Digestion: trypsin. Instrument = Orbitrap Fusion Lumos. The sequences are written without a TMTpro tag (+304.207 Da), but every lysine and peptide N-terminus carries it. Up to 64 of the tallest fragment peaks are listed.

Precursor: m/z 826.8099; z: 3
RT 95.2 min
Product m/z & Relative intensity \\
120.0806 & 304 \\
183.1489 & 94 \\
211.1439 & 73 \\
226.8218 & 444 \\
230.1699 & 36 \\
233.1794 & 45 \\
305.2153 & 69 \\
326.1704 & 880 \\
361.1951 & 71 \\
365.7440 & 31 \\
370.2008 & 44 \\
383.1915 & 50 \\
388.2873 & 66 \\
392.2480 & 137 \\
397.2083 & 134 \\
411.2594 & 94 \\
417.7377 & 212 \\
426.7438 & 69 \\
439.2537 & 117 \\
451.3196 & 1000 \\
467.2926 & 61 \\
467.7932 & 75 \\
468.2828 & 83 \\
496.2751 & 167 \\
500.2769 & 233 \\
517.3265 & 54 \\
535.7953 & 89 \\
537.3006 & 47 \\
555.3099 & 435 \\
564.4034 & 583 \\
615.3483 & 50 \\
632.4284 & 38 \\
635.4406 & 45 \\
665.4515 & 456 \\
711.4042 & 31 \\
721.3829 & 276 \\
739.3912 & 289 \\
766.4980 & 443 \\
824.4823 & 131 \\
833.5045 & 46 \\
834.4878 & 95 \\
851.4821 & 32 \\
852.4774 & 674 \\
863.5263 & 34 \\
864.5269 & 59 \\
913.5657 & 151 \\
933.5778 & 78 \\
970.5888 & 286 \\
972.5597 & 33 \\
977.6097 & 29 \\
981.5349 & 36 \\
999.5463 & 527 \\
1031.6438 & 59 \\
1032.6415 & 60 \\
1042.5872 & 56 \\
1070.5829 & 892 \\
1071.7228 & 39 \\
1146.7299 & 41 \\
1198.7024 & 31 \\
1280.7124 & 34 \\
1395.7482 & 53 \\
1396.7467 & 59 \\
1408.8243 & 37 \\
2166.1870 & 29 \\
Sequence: SYPSLFAPLDLGFTTLK [99%]
Modified residues: only the fixed ones
Elemental formula: C106[13C]14H186N20[15N]4O31
Monoisotopic mass: 2477.4067 Da
Explained intensity: 77%
Bonds covered: 14 of 16
Observed mass: 2477.408 Da
Interpreted peaks: y1 at 451.3196, b7 at 1070.5829, int(PLD) at 326.1704, b5 at 852.4774, y2 at 564.4034, b6 at 999.5463, y3 at 665.4515, y4 at 766.4980, b2 at 555.3099, imm(F) at 120.0806, b4 at 739.3912, y6 at 970.5888, b4-H2O at 721.3829, int(PLDLG) at 496.2751, y5 at 913.5657, b1 at 392.2480, int(APLD) at 397.2083, a5 at 824.4823, int(PLDL) at 439.2537, int(PL-CO) at 183.1489, int(PL) at 211.1439, tag ion at 305.2153, b10 M+1 at 1396.7467, a7 at 1042.5872, b10 at 1395.7482, b2-H2O at 537.3006, y10 at 1408.8243, b6-H2O at 981.5349, b9 at 1280.7124, a4 at 711.4042, y8 at 1198.7024
Another precursor seems to contribute: TILSNVVLQNLINNAIK/3 at m/z 825.84, with b3 at 632.4284, y3 at 635.4406, b5 at 833.5045, y5 at 863.5263, b7 at 1031.6438